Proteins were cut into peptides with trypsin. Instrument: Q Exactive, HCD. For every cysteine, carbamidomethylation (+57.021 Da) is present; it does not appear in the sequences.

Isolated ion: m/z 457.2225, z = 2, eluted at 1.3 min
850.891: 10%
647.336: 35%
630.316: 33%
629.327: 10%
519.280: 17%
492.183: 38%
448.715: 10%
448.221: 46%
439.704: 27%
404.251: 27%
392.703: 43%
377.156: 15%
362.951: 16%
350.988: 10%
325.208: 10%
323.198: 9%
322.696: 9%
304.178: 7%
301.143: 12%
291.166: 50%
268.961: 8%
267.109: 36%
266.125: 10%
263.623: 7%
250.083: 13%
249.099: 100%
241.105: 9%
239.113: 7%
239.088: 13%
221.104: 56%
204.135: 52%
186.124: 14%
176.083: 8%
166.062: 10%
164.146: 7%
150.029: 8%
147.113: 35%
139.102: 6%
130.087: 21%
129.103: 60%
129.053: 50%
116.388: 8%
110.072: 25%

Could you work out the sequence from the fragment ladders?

The precursor sits at m/z 457.2225 with charge 2+, so the neutral mass is 912.430 Da.

Start at 19.018 (water plus a proton) and follow the y series from the C-terminus:
y1 147.113: +128.095 = K
y2 204.135: +57.022 = G
y3 291.166: +87.031 = S
y4 404.251: +113.085 = L/I
y5 519.280: +115.029 = D
y6 647.336: +128.056 = Q
MH+ exceeds the last y ion by 266.10, corresponding to tentatively E + H, order unknown

Result: <gap 266.10>QDLSGK, incomplete where a mass is shown. Mass does not tell L from I, so L stands for either.

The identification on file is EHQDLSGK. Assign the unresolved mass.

266.10: EH, 266.102 by calculation
The whole peptide comes to 912.430 Da, against 912.430 measured.

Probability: 0.99
Marked peaks: 147.113 = y1, 204.135 = y2, 291.166 = y3, 404.251 = y4, 519.280 = y5, 647.336 = y6, 392.703 = y7++, 267.109 = b2, 129.103 = y1-H2O, 130.087 = y1-NH3, 186.124 = y2-H2O, 629.327 = y6-H2O, 630.316 = y6-NH3, 249.099 = b2-H2O, 377.156 = b3-H2O, 492.183 = b4-H2O, 239.113 = a2, 448.221 = parent-H2O++, 448.715 = parent-NH3++, 266.125 = int HQ, 110.072 = H immonium